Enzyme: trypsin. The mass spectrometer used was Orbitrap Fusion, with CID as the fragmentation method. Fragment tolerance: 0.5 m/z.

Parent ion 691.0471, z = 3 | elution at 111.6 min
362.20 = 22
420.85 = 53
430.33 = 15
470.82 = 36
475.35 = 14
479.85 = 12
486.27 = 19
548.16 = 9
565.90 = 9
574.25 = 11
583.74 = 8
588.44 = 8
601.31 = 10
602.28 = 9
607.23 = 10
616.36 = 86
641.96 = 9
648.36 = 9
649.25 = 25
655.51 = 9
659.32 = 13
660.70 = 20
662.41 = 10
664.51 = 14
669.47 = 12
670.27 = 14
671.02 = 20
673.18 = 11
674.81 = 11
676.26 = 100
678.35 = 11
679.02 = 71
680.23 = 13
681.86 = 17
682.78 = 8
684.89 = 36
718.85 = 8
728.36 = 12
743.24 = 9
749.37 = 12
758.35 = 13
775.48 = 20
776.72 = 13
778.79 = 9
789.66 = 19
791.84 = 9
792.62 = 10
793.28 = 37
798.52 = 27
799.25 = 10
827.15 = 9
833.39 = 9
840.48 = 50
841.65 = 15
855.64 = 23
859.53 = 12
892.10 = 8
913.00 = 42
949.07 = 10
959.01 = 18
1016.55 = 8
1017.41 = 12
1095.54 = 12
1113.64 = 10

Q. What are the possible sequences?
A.
* (+229.16)-SISAAVTVDGTPPLVDSGR - confident, 99%

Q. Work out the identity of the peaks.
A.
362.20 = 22 ?
420.85 = 53 y8++
430.33 = 15 b2
470.82 = 36 ?
475.35 = 14 ?
479.85 = 12 ?
486.27 = 19 ?
548.16 = 9 ?
565.90 = 9 b10++
574.25 = 11 ?
583.74 = 8 ?
588.44 = 8 b4
601.31 = 10 ?
602.28 = 9 ?
607.23 = 10 ?
616.36 = 86 b11++
641.96 = 9 ?
648.36 = 9 ?
649.25 = 25 ?
655.51 = 9 ?
659.32 = 13 b5
660.70 = 20 ?
662.41 = 10 ?
664.51 = 14 ?
669.47 = 12 ?
670.27 = 14 ?
671.02 = 20 ?
673.18 = 11 ?
674.81 = 11 ?
676.26 = 100 ?
678.35 = 11 ?
679.02 = 71 ?
680.23 = 13 ?
681.86 = 17 ?
682.78 = 8 ?
684.89 = 36 ?
718.85 = 8 ?
728.36 = 12 ?
743.24 = 9 y7
749.37 = 12 ?
758.35 = 13 b6
775.48 = 20 ?
776.72 = 13 ?
778.79 = 9 ?
789.66 = 19 ?
791.84 = 9 ?
792.62 = 10 ?
793.28 = 37 ?
798.52 = 27 ?
799.25 = 10 ?
827.15 = 9 ?
833.39 = 9 ?
840.48 = 50 y8
841.65 = 15 y8 isotope
855.64 = 23 ?
859.53 = 12 b7
892.10 = 8 ?
913.00 = 42 ?
949.07 = 10 b18++
959.01 = 18 ?
1016.55 = 8 ?
1017.41 = 12 ?
1095.54 = 12 ?
1113.64 = 10 y11

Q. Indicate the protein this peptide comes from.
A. Versican core protein (PAPYR_7344, A0ABQ8UJ07), residues 842 to 860; the same sequence is also encoded elsewhere (other genes: 1).

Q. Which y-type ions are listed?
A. y7, y8 and y11.

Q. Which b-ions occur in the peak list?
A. b2, b4, b5, b6, b7, b10, b11 and b18.

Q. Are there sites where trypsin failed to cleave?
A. Count: 0.